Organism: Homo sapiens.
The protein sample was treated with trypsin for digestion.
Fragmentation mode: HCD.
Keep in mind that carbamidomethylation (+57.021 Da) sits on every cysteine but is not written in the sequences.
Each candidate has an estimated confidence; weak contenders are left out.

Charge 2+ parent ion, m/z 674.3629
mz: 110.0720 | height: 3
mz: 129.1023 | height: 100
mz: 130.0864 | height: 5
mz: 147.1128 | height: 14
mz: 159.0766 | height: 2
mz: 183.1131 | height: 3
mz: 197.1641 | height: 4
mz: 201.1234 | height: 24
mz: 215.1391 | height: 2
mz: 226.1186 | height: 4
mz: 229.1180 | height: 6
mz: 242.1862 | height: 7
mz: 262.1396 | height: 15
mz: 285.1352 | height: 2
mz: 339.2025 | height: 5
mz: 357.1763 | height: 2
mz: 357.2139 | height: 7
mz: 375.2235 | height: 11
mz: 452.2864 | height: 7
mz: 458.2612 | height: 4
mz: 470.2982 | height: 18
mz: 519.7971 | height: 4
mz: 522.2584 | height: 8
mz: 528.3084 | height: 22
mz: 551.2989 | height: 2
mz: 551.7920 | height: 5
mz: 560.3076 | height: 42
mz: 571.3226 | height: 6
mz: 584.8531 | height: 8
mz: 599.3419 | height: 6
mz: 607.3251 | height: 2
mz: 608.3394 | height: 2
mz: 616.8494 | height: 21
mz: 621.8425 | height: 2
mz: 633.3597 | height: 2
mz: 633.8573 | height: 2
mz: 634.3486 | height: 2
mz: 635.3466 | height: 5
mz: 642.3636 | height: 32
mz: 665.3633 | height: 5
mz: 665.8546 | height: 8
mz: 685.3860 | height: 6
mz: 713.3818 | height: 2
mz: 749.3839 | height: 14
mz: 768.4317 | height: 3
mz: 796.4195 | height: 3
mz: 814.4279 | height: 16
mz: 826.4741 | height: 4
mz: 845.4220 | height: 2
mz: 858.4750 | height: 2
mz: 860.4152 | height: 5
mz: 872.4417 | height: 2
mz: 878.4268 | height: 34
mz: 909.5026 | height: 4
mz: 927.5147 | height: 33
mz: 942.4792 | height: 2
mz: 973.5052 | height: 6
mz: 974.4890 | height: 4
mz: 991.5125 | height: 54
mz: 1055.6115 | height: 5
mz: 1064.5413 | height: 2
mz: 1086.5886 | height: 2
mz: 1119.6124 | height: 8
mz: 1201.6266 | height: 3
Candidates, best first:
#1 DIKLENLM(ox)LDK 0.50
#2 DLKLENLM(ox)LDK 0.50
Leucine and isoleucine cannot be told apart here.
Fragment ions (best match): 129.1023 = y1-H2O, 130.0864 = y1-NH3, 147.1128 = y1, 201.1234 = a2, 229.1180 = b2, 242.1862 = internal IK, 262.1396 = y2, 339.2025 = b3-H2O, 357.1763 = internal LEN, 357.2139 = b3, 375.2235 = y3, 452.2864 = b4-H2O, 458.2612 = y4-CH4SO, 470.2982 = b4, 522.2584 = y4, 528.3084 = y9-CH4SO²⁺, 551.2989 = y9-H2O²⁺, 551.7920 = y9-NH3²⁺, 560.3076 = y9²⁺, 584.8531 = y10-CH4SO²⁺, 599.3419 = b5, 608.3394 = y10-NH3²⁺, 616.8494 = y10²⁺, 635.3466 = y5, 642.3636 = precursor-CH4SO²⁺, 665.3633 = precursor-H2O²⁺, 665.8546 = precursor-NH3²⁺, 685.3860 = a6, 713.3818 = b6, 749.3839 = y6, 814.4279 = y7-CH4SO, 826.4741 = b7, 860.4152 = y7-H2O, 878.4268 = y7, 909.5026 = b8-CH4SO, 927.5147 = y8-CH4SO, 973.5052 = b8, 974.4890 = y8-NH3, 991.5125 = y8, 1055.6115 = y9-CH4SO, 1086.5886 = b9, 1119.6124 = y9, 1201.6266 = b10